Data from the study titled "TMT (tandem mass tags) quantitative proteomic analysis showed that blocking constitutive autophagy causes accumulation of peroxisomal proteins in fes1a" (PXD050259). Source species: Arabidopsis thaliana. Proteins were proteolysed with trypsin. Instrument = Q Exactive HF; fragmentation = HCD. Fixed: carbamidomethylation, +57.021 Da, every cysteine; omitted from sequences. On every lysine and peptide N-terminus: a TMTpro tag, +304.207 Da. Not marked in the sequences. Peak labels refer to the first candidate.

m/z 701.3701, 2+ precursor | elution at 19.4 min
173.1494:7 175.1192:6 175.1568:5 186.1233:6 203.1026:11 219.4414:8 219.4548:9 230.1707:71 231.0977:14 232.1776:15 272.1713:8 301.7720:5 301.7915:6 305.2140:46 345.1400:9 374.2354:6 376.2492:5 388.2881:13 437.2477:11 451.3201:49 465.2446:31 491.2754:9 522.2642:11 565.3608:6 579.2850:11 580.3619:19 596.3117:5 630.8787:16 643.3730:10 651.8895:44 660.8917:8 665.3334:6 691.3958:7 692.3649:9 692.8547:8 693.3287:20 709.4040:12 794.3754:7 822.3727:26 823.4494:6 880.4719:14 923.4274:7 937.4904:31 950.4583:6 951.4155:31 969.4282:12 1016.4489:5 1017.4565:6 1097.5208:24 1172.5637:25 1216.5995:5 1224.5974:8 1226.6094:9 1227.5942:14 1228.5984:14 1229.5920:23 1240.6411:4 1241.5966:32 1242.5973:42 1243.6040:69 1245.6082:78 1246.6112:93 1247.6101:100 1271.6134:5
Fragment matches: 305.2140 [cleaved tag], 437.2477 [a1], 451.3201 [y1], 465.2446 [b1], 522.2642 [b2], 579.2850 [b3], 580.3619 [y2], 665.3334 [a4], 691.3958 [y3-H2O], 692.3649 [prec-H2O²⁺], 692.8547 [prec-NH3²⁺], 693.3287 [b4], 709.4040 [y3], 794.3754 [a5], 822.3727 [b5], 823.4494 [y4], 880.4719 [y5], 937.4904 [y6], 951.4155 [b6]
ID: CGGNEEK
How sure: 99%
Elemental formula: C45[13C]14H98N12[15N]4O20S; Bond coverage: 6 of 6; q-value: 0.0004; Precursor neutral mass: 1400.726 Da; Order taken from the database: none